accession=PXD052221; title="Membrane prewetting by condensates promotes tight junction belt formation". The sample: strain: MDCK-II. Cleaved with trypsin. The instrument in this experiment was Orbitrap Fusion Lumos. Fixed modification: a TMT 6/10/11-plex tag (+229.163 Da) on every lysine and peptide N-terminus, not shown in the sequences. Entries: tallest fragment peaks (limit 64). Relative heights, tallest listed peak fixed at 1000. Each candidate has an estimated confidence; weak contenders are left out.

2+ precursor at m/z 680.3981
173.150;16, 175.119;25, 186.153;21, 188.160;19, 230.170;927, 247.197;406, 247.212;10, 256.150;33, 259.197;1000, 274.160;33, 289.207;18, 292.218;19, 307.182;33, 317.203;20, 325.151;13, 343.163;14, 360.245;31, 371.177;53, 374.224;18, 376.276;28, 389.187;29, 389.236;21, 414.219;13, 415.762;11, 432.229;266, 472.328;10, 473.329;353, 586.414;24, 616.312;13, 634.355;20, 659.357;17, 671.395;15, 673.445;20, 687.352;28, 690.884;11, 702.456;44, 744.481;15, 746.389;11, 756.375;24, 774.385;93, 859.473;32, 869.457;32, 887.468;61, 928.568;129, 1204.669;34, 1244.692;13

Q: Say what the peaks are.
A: y1 (376.276); y2 (473.329); y3 (586.414); y4 (673.445); y5 (744.481); y7 (928.568); b1 (317.203); b2 (432.229); b4 (616.312); b5 (687.352); b6 (774.385); b7 (887.468); b2-H2O (414.219); b6-H2O (756.375); b7-H2O (869.457); a1 (289.207); a5 (659.357); a6 (746.389); a7 (859.473); prec-H2O(2+) (671.395); internal PSAS (343.163); cleaved tag (230.170)

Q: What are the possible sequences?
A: SDPSASIPK
Conf.: 0.99

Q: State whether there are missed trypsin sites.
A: None present.

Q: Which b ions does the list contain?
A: b1, b2, b4, b5, b6 and b7.